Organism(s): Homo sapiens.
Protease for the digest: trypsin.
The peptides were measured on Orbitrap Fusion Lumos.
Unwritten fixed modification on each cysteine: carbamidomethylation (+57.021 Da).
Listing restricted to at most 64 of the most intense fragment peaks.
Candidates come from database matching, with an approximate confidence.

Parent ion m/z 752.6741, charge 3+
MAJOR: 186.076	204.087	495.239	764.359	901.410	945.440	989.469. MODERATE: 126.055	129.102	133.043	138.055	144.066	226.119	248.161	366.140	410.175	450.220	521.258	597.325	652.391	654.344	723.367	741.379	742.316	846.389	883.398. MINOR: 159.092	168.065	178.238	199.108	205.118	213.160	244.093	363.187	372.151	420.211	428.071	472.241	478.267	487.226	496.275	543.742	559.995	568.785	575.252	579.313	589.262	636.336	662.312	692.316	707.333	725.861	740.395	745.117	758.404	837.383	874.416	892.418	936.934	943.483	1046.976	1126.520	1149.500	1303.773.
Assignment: PGPDPTPSLTGSCPQGWASDTK - 0.90
Calculated monoisotopic mass: 2255.0165 Da; Bonds covered: 12 of 21; Precursor neutral mass: 2255.000 Da; Cleavage: one end was not made by the enzyme; Order taken from the database: P1-D4, P5-T6, S8-S12, T21-K22
Annotated peaks: 989.469 y9, 495.239 y9++, 764.359 y7, 945.440 y18++, 521.258 y5, 846.389 y16++, 248.161 y2, 133.043 immonium C(cam), 450.220 y4, 597.325 internal PTPSLT, 129.102 y1-H2O, 707.333 y6, 575.252 y10++, 892.418 y8, 1149.500 y10, 496.275 internal PTPSL, 936.934 y18-NH3++, 363.187 y3, 159.092 immonium W, 837.383 y16-H2O++, 662.312 b7